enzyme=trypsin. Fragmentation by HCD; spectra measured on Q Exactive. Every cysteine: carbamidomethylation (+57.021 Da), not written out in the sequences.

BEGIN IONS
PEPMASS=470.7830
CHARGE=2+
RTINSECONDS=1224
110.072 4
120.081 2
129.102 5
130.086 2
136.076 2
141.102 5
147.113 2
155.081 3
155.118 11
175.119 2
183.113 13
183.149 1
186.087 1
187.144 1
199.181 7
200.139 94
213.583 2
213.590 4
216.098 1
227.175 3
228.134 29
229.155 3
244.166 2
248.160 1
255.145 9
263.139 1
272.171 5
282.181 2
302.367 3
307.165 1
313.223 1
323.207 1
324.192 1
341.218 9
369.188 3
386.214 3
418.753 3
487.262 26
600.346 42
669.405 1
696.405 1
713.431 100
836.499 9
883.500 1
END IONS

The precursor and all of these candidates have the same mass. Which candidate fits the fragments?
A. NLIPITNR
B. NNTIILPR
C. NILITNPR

Answer: C (NILITNPR). Matched b and y ions by option: 5 for A, 3 for B and 8 for C.

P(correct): 0.99
Peak assignments:
* 175.119 = y1
* 199.181 = internal-IL-CO
* 200.139 = a2
* 216.098 = internal-TN
* 227.175 = internal-IL
* 228.134 = b2
* 255.145 = y2-NH3
* 272.171 = y2
* 313.223 = a3
* 323.207 = b3-H2O
* 324.192 = b3-NH3
* 341.218 = b3
* 369.188 = y3-NH3
* 386.214 = y3
* 487.262 = y4
* 600.346 = y5
* 696.405 = y6-NH3
* 713.431 = y6